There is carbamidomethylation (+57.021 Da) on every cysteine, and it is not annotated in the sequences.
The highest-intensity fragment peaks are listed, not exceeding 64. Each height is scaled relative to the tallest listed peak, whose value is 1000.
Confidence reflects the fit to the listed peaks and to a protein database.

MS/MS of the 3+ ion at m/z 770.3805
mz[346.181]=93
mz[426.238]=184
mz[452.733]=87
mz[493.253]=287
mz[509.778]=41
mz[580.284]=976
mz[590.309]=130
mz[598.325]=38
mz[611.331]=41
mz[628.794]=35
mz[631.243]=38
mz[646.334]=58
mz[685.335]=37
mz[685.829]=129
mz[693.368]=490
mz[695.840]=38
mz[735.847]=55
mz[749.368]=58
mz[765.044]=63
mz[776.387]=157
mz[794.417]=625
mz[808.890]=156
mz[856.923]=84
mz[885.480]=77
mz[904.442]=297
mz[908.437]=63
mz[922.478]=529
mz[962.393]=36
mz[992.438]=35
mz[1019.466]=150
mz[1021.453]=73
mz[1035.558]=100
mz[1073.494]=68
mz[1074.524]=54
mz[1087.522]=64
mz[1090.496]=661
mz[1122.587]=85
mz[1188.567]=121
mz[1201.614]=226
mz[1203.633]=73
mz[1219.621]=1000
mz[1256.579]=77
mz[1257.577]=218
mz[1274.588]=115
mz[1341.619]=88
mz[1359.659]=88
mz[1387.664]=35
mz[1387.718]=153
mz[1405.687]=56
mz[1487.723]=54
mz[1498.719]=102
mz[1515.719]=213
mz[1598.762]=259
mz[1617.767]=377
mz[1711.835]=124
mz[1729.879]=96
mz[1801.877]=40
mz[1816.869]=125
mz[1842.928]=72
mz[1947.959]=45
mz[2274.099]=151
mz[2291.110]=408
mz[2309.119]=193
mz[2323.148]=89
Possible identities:
* KQWFGQEDAPSLQTLSFNGR, almost certain, 99%
Modifications: none; Error: -1.7 ppm; Explained intensity: 77%; Bonds covered: 12 of 19; Protein match: Type IX secretion system membrane protein PorP/SprF (Fjoh_1677, A5FJB8); Location: 57-76; Taxon: Flavobacterium johnsoniae; Precursor neutral mass: 2308.120 Da
Fragment ions:
1219.621,y11+
580.284,y5+
1090.496,b9+
794.417,y7+
922.478,y8+
693.368,y6+
904.442,b7+
493.253,y4+
1598.762,b14-H2O+
1201.614,y11-H2O+
1257.577,b11-NH3+
1515.719,b13+
2309.119,precursor+
426.238,int. PSLQ
808.890,b14++
1387.718,y13-H2O+
1019.466,b8+
590.309,b4+
685.829,b12-NH3++
1816.869,b16+
1711.835,b15-H2O+
1274.588,b11+
1498.719,b13-NH3+
1035.558,y9+
1729.879,b15+
346.181,y3+
452.733,y8-H2O++
1122.587,y10+
856.923,b15-NH3++
1256.579,b11-H2O+
749.368,b13-H2O++
1405.687,y13+
1487.723,a13+
509.778,y9-NH3++
685.335,b12-H2O++
628.794,b11-H2O++
1387.664,b12+

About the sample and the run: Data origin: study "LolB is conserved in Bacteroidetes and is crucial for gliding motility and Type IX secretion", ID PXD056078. Derived from Flavobacterium johnsoniae. Digest: trypsin. Spectrometer: timsTOF Pro.